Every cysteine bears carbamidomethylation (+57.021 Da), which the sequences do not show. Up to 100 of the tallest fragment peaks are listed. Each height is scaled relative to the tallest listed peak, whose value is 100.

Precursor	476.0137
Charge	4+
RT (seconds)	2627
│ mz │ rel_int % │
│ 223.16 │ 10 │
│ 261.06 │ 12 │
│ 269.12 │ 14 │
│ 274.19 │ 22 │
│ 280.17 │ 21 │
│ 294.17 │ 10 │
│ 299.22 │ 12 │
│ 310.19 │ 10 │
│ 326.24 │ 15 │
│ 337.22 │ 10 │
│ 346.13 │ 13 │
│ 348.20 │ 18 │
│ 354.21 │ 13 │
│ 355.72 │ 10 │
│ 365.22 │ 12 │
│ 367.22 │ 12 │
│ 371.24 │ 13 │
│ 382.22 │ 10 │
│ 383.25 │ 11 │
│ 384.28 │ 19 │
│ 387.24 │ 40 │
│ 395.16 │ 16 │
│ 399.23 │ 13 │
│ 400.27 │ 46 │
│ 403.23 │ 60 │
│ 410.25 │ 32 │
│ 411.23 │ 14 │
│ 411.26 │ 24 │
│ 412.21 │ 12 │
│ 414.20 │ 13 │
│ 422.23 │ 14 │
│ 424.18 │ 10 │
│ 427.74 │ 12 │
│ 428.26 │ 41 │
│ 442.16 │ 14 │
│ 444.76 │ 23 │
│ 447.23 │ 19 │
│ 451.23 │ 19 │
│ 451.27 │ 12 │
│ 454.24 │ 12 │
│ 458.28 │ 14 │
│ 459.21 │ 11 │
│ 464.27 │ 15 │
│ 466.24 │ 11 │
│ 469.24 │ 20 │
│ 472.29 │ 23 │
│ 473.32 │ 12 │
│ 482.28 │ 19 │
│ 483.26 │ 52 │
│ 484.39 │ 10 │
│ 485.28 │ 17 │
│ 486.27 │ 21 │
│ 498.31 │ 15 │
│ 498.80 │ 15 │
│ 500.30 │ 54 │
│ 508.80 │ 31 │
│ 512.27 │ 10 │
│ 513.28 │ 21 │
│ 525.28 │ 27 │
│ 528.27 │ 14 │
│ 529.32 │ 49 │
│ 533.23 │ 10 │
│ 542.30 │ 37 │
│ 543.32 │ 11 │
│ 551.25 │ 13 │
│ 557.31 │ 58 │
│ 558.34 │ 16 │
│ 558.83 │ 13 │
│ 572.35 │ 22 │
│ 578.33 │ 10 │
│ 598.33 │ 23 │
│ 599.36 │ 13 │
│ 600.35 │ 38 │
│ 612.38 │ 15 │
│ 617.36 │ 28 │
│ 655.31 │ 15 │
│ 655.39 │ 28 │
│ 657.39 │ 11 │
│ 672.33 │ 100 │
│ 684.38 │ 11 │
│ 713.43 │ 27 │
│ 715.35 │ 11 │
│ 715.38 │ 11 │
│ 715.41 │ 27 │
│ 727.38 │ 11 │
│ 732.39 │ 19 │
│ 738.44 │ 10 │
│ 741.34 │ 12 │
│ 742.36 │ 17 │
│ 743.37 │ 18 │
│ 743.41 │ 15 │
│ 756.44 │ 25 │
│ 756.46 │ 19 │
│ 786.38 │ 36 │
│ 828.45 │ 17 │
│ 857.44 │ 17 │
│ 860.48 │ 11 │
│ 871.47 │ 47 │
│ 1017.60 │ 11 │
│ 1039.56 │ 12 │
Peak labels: y2+ (274.19), y3+ (403.23), y4++ (280.17), y6++ (387.24), y7++ (444.76), y8++ (508.80), y9++ (558.34), b4+ (428.26), b5+ (557.31), b6+ (672.33), b7+ (786.38), y4-NH3+ (542.30), y5-NH3+ (655.39), y6-NH3+ (756.44), y7-NH3+ (871.47), b3-NH3+ (310.19), b4-H2O+ (410.25), b4-NH3+ (411.23), b6-NH3+ (655.31), a3+ (299.22), a4+ (400.27), a5+ (529.32), internal TED (346.13), internal RLT (371.24), internal LREV (498.31)
Potential peptides:
  GRLTEDNVKDTLREVR (prob. 99%)
Formula: C78H137N27O28
Mass error: +6.9 ppm
Matched intensity: 40%
Cleavages seen: 10 of 15
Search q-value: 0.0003
Observed mass: 1900.026 Da
Order not shown by the fragments: G1-T4, T11-L12, V15-R16

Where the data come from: Digestion enzyme: trypsin.